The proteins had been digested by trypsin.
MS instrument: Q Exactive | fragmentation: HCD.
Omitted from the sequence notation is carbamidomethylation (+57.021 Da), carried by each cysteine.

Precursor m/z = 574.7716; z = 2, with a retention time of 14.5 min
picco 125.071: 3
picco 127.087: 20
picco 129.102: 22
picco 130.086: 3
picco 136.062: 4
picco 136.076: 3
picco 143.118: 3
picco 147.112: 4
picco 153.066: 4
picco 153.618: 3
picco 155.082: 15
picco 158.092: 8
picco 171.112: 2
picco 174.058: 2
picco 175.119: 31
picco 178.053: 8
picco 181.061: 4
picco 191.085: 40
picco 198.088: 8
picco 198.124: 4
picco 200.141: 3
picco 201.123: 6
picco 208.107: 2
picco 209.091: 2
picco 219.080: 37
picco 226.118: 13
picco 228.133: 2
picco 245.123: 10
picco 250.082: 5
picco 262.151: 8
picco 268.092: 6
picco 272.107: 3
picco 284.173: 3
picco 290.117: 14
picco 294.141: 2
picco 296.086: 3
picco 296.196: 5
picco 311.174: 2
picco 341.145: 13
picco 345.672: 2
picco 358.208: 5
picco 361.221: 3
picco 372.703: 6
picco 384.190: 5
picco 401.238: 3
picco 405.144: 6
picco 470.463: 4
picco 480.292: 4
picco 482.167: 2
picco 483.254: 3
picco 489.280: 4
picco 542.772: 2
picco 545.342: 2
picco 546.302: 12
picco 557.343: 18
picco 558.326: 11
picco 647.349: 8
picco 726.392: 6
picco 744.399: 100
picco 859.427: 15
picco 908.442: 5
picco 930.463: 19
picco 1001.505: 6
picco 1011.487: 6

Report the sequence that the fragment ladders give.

Precursor m/z 574.7716 at 2+ works out to 1147.529 Da neutral mass.

Here is the y series, read from the C-terminus and starting from water plus a proton (19.018):
y1 175.119: +156.101 = R
y2 262.151: +87.032 = S
y3 361.221: +99.070 = V
y4 489.280: +128.059 = Q
y5 546.302: +57.022 = G
y6 647.349: +101.047 = T
y7 744.399: +97.050 = P
y8 859.427: +115.028 = D
y9 930.463: +71.036 = A
y10 1001.505: +71.042 = A
Difference between MH+ and the last y ion: 147.03 = M(+15.99)

Take a proton (1.007) as the start and read the b series from the N-terminus:
b2 219.080: +218.073 = a gap that fits A + M(+15.99), or M + S (order open)
b3 290.117: +71.037 = A
b4 405.144: +115.027 = D

We match the spectrum to M(ox)AADPTGQVSR, calculated mass 1147.529 Da.

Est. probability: 99%
Peaks accounted for:
| m/z | ion |
|---|---|
| 744.399 | y7 |
| 191.085 | a2 |
| 219.080 | b2 |
| 175.119 | y1 |
| 930.463 | y9 |
| 155.082 | b2-CH4SO |
| 859.427 | y8 |
| 290.117 | b3 |
| 341.145 | b4-CH4SO |
| 226.118 | b3-CH4SO |
| 546.302 | y5 |
| 245.123 | y2-NH3 |
| 647.349 | y6 |
| 158.092 | y1-NH3 |
| 262.151 | y2 |
| 405.144 | b4 |
| 1001.505 | y10 |
| 372.703 | y7++ |
| 726.392 | y7-H2O |
| 384.190 | internal PTGQ |
| 489.280 | y4 |
| 361.221 | y3 |
| 272.107 | b3-H2O |
| 483.254 | internal PTGQV |
| 200.141 | internal QV-CO |
| 228.133 | internal QV |
| 542.772 | parent-CH4SO++ |